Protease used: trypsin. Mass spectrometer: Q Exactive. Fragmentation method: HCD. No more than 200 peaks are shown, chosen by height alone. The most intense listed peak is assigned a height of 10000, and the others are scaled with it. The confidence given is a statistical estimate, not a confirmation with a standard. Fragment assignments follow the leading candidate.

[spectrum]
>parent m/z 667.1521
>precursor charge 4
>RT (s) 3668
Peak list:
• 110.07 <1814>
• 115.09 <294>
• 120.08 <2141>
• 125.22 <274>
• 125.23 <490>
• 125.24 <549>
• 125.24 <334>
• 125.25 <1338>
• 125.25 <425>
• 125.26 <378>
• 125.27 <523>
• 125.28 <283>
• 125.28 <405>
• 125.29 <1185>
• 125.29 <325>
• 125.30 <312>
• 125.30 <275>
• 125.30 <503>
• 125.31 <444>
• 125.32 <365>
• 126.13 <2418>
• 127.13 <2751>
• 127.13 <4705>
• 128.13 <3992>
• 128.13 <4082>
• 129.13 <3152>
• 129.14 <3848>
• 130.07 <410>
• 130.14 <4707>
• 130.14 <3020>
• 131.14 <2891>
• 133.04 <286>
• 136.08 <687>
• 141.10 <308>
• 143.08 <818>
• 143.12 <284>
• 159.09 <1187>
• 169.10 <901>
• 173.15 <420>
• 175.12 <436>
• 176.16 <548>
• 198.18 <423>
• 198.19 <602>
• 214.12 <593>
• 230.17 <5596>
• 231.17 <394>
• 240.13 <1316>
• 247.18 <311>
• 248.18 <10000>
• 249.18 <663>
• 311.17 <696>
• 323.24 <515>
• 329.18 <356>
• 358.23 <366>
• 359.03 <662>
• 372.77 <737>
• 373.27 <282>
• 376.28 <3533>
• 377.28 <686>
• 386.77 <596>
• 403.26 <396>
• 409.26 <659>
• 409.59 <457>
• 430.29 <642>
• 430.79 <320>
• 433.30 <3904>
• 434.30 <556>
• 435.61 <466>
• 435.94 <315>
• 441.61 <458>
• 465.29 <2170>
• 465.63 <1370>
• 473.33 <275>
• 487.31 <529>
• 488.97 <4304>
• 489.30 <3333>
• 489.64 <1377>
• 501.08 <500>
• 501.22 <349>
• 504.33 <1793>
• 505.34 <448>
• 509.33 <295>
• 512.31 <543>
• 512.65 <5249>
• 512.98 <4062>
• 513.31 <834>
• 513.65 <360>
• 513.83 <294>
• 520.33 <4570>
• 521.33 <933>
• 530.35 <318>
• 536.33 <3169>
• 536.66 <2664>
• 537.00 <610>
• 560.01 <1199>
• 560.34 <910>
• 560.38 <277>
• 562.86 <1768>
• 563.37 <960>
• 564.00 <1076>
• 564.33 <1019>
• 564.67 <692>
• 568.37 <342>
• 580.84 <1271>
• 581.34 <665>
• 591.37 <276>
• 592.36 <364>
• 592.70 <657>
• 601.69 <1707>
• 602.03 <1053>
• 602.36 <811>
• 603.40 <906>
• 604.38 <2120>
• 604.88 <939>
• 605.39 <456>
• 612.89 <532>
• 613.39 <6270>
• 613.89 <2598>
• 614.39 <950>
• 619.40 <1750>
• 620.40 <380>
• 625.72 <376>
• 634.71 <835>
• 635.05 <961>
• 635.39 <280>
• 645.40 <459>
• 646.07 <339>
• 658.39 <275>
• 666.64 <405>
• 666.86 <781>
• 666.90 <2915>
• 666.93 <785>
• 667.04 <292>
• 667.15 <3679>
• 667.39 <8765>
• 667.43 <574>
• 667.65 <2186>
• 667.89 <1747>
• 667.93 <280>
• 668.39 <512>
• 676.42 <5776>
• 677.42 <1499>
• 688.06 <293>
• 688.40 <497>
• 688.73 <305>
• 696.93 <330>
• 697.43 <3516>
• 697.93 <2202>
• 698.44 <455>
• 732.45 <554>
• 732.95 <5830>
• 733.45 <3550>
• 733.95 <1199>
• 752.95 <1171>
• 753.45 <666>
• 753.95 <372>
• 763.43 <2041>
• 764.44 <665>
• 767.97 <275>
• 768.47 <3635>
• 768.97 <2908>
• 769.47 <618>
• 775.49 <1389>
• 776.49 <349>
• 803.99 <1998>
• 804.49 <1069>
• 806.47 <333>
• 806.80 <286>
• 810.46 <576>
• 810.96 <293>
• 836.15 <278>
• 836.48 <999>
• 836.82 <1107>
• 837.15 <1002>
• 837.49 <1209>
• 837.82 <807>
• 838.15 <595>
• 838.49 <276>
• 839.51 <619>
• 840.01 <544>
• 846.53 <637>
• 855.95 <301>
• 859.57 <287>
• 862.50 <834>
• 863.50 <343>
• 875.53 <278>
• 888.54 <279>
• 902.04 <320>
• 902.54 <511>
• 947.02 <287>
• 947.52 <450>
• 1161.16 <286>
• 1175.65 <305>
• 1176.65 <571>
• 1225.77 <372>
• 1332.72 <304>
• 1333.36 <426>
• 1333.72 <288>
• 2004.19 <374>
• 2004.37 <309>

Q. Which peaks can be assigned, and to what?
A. 126.13 tag reporter; 127.13 tag reporter; 127.13 tag reporter; 128.13 tag reporter; 128.13 tag reporter; 129.13 tag reporter; 129.14 tag reporter; 130.14 tag reporter; 130.14 tag reporter; 131.14 tag reporter; 214.12 internal AAA; 230.17 cleaved tag; 231.17 cleaved tag isotope; 240.13 internal PAA; 311.17 internal PAAA; 329.18 internal GAVT; 376.28 y1; 377.28 y1 isotope; 433.30 y2; 434.30 y2 isotope; 520.33 y3; 521.33 y3 isotope; 562.86 b8++; 563.37 b8++ isotope; 604.38 b9-H2O++; 604.88 b9-H2O++ isotope; 605.39 b9-H2O++ 2nd isotope; 613.39 b9++; 613.89 b9++ isotope; 614.39 b9++ 2nd isotope; 619.40 y4; 620.40 y4 isotope; 676.42 y5; 677.42 y5 isotope; 697.43 b11++; 697.93 b11++ isotope; 698.44 b11++ 2nd isotope; 732.95 b12++; 733.45 b12++ isotope; 733.95 b12++ 2nd isotope; 768.47 b13++; 768.97 b13++ isotope; 769.47 b13++ 2nd isotope; 775.49 y6; 776.49 y6 isotope; 803.99 b14++; 804.49 b14++ isotope; 839.51 b15++; 840.01 b15++ isotope; 846.53 y7; 902.04 b17-NH3++; 902.54 b17-NH3++ isotope; 1225.77 b9

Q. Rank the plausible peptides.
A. (+229.16)-AAK(+229.16)PAGAVTPAAAAAAAAVGVSGK(+229.16)
Certainty: 0.99

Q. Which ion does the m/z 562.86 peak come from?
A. m/z 562.86 is labelled b8++, which refers to the first 8 residues (AAKPAGAV), charge 2+.

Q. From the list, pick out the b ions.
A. b8, b9, b11, b12, b13, b14 and b15.